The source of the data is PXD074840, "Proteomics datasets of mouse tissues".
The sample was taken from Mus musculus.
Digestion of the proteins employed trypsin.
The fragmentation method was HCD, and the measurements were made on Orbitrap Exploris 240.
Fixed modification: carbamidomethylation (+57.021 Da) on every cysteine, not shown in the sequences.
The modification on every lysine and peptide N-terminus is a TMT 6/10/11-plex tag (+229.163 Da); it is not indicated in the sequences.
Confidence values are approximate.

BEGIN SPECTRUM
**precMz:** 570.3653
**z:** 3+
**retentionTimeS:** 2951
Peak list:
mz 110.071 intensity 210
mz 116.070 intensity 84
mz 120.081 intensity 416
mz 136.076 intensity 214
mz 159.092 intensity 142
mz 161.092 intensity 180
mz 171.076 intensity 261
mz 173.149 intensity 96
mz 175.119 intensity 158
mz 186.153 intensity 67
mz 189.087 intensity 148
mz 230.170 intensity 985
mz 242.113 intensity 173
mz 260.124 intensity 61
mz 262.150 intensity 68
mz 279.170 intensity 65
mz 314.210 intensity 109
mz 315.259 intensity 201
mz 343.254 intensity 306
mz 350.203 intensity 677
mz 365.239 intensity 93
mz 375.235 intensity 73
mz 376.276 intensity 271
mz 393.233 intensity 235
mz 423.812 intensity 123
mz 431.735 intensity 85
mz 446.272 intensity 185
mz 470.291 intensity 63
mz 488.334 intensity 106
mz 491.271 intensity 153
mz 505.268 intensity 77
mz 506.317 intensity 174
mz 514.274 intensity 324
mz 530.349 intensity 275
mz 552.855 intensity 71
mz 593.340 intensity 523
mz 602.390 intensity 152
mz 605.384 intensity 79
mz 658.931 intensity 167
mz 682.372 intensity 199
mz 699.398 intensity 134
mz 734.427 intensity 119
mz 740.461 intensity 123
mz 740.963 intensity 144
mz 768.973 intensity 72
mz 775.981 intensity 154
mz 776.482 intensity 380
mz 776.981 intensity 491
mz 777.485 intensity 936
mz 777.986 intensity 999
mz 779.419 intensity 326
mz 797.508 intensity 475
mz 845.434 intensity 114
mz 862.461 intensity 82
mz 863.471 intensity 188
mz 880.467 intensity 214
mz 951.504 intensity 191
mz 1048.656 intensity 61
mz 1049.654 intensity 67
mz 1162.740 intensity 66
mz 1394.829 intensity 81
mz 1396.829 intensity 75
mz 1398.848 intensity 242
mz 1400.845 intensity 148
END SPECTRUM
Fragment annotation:
  376.276 y1
  423.812 y3 2+
  488.334 y4 2+
  552.855 y5 2+
  602.390 y6 2+
  658.931 y7 2+
  393.233 b1
  506.317 b2
  605.384 b3
  734.427 b4
  863.471 b5
  365.239 a1
  136.076 Imm-Y
  230.170 intact tag
Possible sequences:
- YLVEEIKK	good
Mods: only the fixed ones
Formula: C72[13C]12H140N13[15N]3O20
Calculated mass: 1708.0743 Da
Matched intensity: 21%
Source protein: Cysteine sulfinic acid decarboxylase (Csad, Q9DBE0)
Protein positions: 390-397
Taxon: Mus musculus
Order taken from the database: I6-K7